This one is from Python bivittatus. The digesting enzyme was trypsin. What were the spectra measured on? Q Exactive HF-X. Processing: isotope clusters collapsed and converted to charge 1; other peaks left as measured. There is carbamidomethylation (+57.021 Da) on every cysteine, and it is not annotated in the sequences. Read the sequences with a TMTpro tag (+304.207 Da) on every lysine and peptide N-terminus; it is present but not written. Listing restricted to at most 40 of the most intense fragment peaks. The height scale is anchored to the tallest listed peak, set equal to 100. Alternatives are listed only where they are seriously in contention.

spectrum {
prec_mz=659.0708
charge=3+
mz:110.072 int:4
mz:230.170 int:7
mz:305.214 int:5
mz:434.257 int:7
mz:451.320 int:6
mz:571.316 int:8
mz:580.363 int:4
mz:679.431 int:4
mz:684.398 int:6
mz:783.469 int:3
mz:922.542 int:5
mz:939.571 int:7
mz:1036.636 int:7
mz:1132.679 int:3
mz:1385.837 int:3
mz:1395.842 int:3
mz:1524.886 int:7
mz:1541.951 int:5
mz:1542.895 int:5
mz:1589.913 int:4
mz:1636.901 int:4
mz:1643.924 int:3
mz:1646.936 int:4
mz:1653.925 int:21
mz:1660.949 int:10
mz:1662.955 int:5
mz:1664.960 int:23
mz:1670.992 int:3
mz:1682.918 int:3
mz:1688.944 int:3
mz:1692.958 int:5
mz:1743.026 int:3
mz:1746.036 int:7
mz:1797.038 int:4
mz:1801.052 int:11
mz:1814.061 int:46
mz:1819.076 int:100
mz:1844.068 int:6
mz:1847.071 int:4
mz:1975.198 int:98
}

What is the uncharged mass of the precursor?
The value is 1974.191 Da, the product of (m/z − 1.00728) and 3.

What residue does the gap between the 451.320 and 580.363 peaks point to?
A gap of 129.043 fits glutamate (E), residue mass 129.043.

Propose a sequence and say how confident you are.
EHLVRPLFVEK
Conf.: 0.98

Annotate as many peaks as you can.
- 1975.198: precursor
- 571.316: b2
- 434.257: b1
- 939.571: b5
- 1524.886: b10
- 451.320: y1
- 684.398: b3
- 1541.951: y10
- 922.542: b5-NH3
- 305.214: whole tag
- 580.363: y2
- 679.431: y3
- 110.072: imm H
- 783.469: b4
- 1132.679: b7-NH3
- 1395.842: b9